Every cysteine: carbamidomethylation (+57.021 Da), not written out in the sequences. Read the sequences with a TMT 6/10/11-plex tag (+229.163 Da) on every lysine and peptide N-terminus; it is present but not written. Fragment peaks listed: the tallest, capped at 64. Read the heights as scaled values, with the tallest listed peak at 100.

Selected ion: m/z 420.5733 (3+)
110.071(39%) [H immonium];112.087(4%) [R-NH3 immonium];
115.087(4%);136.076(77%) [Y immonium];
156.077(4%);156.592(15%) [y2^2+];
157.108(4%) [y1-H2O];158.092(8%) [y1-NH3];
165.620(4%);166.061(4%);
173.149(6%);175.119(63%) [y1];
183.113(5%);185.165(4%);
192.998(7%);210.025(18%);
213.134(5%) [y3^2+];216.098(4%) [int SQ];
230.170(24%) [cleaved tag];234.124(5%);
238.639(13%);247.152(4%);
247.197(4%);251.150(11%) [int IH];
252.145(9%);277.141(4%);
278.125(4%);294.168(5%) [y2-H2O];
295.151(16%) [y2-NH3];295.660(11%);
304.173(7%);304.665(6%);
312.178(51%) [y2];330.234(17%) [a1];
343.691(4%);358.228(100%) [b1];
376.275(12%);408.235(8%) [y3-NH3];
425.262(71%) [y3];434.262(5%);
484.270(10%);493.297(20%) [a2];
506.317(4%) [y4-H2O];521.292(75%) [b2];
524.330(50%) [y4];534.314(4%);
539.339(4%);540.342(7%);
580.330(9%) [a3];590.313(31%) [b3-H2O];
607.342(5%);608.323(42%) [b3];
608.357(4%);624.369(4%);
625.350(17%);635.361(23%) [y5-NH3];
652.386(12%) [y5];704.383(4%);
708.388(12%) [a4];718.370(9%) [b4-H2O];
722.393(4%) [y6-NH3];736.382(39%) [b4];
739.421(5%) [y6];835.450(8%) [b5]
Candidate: QYSQVIHR, probability 0.99
Modifications: only the fixed ones
Molecular formula: C53[13C]4H91N16[15N]O15
Precursor error: -0.3 ppm
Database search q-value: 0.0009
Neutral mass: 1258.698 Da
Cleavage: one end was not made by the enzyme
Residues whose order the peaks leave open: none

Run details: Sample organism: Mus musculus. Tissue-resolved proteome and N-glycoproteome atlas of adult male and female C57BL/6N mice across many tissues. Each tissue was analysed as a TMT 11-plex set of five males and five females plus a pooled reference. For digestion, trypsin was used. Fragmentation was carried out by HCD, with Orbitrap Exploris 240 as the instrument.